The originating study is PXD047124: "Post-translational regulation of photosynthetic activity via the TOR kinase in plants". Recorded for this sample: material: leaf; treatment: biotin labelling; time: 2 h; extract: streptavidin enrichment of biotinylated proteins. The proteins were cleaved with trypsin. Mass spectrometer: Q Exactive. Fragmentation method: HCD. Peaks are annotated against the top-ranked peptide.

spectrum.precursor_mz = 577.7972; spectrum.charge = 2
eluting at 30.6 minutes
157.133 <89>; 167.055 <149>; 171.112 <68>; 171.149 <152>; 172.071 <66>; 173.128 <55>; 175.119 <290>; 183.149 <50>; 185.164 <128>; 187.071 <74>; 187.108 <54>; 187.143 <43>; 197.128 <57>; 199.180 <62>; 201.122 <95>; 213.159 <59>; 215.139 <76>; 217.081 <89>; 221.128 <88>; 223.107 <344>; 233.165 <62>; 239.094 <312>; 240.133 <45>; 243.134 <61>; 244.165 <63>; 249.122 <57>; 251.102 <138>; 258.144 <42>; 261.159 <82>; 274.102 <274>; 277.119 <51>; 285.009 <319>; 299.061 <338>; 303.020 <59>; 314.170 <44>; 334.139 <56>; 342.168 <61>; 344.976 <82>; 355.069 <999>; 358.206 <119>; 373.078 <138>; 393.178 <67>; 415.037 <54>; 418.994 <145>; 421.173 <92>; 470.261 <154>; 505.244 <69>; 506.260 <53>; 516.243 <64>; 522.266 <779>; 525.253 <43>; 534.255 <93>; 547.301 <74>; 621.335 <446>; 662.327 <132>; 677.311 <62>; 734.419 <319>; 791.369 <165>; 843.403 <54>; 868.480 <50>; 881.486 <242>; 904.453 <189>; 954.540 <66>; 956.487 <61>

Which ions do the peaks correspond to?
y1+ 175.119
y4+ 522.266
y5+ 621.335
y6+ 734.419
y7+ 881.486
b3+ 274.102
b4+ 421.173
b5+ 534.255
y4-NH3+ 505.244
b5-H2O+ 516.243
a4+ 393.178
a5+ 506.260
internal-GEF 334.139

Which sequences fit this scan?
1. SGEFLVPSYR | 99%

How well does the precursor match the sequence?
The theoretical m/z is 577.7957, which gives an error of +2.7 ppm.

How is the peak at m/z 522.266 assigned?
The peak at m/z 522.266 comes from y4+, that is, the last 4 residues (PSYR), charge 1+.